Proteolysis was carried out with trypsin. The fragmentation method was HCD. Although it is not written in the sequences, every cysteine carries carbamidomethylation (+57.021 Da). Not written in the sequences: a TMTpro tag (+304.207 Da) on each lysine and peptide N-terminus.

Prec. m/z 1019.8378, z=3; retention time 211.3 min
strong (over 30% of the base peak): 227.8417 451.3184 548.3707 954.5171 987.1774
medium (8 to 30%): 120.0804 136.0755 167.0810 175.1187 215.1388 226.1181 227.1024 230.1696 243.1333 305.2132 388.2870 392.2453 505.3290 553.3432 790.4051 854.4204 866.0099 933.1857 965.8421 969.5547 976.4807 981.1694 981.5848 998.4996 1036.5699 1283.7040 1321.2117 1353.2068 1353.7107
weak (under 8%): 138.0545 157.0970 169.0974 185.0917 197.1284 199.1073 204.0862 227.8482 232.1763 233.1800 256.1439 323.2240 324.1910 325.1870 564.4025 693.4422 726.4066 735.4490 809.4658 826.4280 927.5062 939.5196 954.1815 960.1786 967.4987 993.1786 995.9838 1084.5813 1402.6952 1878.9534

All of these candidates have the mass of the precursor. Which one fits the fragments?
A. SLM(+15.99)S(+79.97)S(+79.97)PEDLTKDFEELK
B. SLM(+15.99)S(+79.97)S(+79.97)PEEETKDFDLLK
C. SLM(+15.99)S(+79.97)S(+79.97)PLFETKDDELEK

Candidate A, SLM(+15.99)S(+79.97)S(+79.97)PEDLTKDFEELK. Matched b and y ions by option: 10 for A, 5 for B and 5 for C.

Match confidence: confident
Fragment ions: 120.0804 (Imm-F), 305.2132 (whole tag), 392.2453 (b1), 451.3184 (y1), 505.3290 (b2), 564.4025 (y2), 693.4422 (y3), 809.4658 (y8++), 866.0099 (y9++), 969.5547 (y5), 987.1774 (precursor-H3PO4+++), 995.9838 (b12-H3PO4++), 998.4996 (precursor-CH4SO+++), 1036.5699 (y12++), 1084.5813 (y6)